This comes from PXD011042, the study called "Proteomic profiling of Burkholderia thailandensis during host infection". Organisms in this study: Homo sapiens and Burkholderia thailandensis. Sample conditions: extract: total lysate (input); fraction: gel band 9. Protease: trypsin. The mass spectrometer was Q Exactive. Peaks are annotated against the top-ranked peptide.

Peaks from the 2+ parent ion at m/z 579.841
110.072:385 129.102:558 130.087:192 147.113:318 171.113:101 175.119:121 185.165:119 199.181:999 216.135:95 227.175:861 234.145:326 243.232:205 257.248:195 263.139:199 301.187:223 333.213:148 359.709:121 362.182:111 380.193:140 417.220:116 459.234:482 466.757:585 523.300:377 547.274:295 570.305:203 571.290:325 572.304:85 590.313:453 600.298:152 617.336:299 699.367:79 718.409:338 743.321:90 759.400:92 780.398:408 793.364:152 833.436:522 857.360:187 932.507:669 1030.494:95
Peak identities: 147.11 [y1] | 234.15 [y2] | 333.21 [y3] | 590.31 [y6] | 718.41 [y7] | 359.71 [y7++] | 833.44 [y8] | 417.22 [y8++] | 932.51 [y9] | 466.76 [y9++] | 523.30 [y10++] | 227.18 [b2] | 129.10 [y1-H2O] | 130.09 [y1-NH3] | 216.14 [y2-H2O] | 572.30 [y6-H2O] | 199.18 [a2]
Matches:
1. LLVDKGAEVSK: 0.99
Chemical formula: C51H91N13O17
Calculated mass: 1157.6656 Da
Matched intensity: 59%
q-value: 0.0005
Protein: Ankyrin repeats family protein (C7S16_1009, A0AAW9D1P8)
Residues: 123-133
Protein's organism: Burkholderia thailandensis
Order not shown by the fragments: G6-E8